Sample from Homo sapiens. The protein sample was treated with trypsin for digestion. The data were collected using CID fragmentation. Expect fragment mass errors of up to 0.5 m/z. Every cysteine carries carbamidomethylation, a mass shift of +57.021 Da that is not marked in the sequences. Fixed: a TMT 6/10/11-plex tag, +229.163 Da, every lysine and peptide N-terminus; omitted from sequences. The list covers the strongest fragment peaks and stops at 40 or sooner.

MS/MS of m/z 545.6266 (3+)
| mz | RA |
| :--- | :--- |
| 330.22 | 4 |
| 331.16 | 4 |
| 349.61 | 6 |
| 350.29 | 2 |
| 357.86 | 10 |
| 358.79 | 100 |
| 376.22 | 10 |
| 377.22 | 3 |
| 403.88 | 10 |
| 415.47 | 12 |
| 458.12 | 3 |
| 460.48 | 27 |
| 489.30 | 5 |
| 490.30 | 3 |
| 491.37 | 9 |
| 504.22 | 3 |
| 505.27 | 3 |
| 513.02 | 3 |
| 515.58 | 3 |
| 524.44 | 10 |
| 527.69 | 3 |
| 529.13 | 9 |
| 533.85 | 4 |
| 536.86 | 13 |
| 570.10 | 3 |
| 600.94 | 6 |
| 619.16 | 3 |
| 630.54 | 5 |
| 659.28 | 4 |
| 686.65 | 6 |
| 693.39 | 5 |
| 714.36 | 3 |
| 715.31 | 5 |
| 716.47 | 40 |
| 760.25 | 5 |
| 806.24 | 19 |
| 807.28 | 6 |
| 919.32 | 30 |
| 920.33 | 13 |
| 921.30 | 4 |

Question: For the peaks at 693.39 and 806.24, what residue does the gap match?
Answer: A gap of 112.85 fits leucine or isoleucine (L/I), residue mass 113.08.

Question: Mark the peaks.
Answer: 358.79 is y4^2+; 716.47 is y4; 919.32 is b6; 460.48 is b6^2+; 806.24 is b5; 920.33 is b6 M+1; 415.47 is y5^2+; 403.88 is b5^2+; 376.22 is y1; 491.37 is y2; 807.28 is b5 M+1; 693.39 is b4; 630.54 is b9^2+; 377.22 is y1 M+1

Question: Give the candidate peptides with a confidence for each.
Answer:
- DCGMILPQDK (firm, 99%)

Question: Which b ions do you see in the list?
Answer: b4, b5, b6 and b9.

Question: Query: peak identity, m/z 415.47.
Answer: The peak at m/z 415.47 belongs to y5^2+, i.e. the last 5 residues (LPQDK), charge 2+.

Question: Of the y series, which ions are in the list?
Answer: y1, y2, y4 and y5.